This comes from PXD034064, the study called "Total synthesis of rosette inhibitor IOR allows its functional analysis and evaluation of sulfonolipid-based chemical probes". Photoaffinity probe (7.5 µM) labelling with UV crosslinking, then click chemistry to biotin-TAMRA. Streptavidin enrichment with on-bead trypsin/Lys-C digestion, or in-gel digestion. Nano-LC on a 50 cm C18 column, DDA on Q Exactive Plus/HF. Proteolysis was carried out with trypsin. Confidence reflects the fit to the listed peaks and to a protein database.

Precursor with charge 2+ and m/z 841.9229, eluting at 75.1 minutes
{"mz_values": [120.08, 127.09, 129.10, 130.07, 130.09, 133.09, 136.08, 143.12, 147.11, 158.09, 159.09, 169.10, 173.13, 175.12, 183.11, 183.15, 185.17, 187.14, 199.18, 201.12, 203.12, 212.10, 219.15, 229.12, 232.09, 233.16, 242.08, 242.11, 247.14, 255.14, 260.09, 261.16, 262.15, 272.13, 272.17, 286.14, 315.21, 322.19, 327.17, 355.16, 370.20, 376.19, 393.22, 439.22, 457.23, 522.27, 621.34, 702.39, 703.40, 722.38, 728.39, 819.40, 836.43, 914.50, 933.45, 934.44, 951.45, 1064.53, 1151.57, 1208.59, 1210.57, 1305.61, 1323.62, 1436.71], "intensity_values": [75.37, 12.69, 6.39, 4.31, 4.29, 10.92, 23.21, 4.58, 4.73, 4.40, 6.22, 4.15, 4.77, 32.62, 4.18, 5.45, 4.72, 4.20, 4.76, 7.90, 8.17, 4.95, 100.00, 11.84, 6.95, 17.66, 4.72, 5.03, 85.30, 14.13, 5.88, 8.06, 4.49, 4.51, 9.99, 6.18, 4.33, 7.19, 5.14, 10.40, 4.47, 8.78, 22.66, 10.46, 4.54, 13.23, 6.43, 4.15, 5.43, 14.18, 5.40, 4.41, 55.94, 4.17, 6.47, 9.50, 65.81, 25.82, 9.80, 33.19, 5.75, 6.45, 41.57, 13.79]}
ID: VFIDGSLN(+0.98)NTVEAFR - 98%
PTMs: deamidation on N8 | Molecular formula: C75H115N19O25 | Theoretical neutral mass: 1681.8312 Da | Error: +0.1 ppm | Intensity explained: 75% | Cleavages seen: 13 of 14 | From protein: RRM domain-containing protein (PTSG_00905, F2TXU0) | Residues: 235-249 | Protein's organism: Salpingoeca rosetta | Measured neutral mass: 1681.831 Da
Assigned peaks:
ion	m/z
y1	175.12
y2	322.19
y3	393.22
y4	522.27
y5	621.34
y6	722.38
y7	836.43
y8	951.45
y9	1064.53
y10	1151.57
y11	1208.59
y12	1323.62
y13	1436.71
b2	247.14
y1-NH3	158.09
y7-NH3	819.40
y8-H2O	933.45
y12-H2O	1305.61
a2	219.15
internal SL-CO	173.13
internal SL-H2O	183.11
internal SL	201.12
internal ID	229.12
internal FI-CO	233.16
internal DGS-H2O	242.08
internal DGS	260.09
internal FI	261.16
internal IDG	286.14
internal FID	376.19
immonium F	120.08